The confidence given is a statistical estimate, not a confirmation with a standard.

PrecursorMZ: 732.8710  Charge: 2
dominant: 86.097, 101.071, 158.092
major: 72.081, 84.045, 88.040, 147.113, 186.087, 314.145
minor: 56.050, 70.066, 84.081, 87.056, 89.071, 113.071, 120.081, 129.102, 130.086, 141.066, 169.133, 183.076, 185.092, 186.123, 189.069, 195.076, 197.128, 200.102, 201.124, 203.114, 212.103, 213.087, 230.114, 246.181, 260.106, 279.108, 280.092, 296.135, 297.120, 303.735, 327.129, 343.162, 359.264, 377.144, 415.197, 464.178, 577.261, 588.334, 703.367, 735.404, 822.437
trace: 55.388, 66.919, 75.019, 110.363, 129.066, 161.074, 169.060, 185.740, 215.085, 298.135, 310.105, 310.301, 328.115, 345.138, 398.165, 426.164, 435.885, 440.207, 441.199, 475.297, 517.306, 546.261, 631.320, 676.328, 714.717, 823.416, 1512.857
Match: NAQTDLSFNDIVK [almost certain, 99%]
Molecular formula: C63H101N17O23
Calculated monoisotopic mass: 1463.7256 Da
Precursor mass error: +1.2 ppm
Explained intensity: 70%
Taxon: Fructobacillus tropaeoli
Annotation:
147.113	y1 +K
246.181	y2 +V
359.264	y3 +I
588.334	y5 +ND
735.404	y6 +F
822.437	y7 +S
186.087	b2 +NA
314.145	b3 +Q
415.197	b4 +T
129.102	y1-H2O
130.086	y1-NH3
631.320	y11-H2O 2+
169.060	b2-NH3
296.135	b3-H2O
297.120	b3-NH3
398.165	b4-NH3
87.056	a1
158.092	a2
200.102	internal AQ
201.124	internal LS
212.103	internal QT-H2O
230.114	internal QT
327.129	internal QTD-H2O
343.162	internal NDI
345.138	internal QTD
377.144	internal FND
464.178	internal SFND
72.081	immonium V
84.045	immonium Q-NH3
84.081	immonium K-NH3
86.097	immonium L/I
88.040	immonium D
101.071	immonium Q
120.081	immonium F

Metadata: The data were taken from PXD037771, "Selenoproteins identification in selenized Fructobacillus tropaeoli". Sample source (organism): Fructobacillus tropaeoli. Experimental condition: strain: CRL 2034; material: cell-free extract; medium: MRSf; time: 24 h growth; extract: size-exclusion chromatography selenium peak fraction, trypsin digest. Peptides were produced with trypsin as the protease. Mass spectrometer Q Exactive HF, fragmentation HCD.